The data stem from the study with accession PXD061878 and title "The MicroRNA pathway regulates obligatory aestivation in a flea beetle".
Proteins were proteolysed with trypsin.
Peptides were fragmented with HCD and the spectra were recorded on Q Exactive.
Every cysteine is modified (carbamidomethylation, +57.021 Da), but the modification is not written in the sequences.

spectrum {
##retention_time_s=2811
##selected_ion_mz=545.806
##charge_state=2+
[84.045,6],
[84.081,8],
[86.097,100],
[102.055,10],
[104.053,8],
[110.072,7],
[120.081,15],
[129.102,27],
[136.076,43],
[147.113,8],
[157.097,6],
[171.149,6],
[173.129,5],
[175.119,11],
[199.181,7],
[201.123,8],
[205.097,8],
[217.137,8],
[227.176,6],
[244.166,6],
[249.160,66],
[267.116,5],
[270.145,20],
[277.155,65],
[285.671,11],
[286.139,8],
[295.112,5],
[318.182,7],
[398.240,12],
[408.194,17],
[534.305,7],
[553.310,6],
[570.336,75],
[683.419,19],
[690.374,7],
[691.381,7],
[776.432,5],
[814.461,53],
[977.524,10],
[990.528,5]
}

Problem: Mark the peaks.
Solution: {"175.119": "y1", "570.336": "y5", "285.671": "y5++", "683.419": "y6", "814.461": "y7", "977.524": "y8", "277.155": "b2", "408.194": "b3", "553.310": "y5-NH3", "249.160": "a2", "267.116": "internal YM-CO", "295.112": "internal YM", "84.045": "Q-NH3 immonium", "86.097": "L/I immonium", "104.053": "M immonium", "136.076": "Y immonium"}

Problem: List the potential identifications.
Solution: LYMLPQGLR (prob. 99%)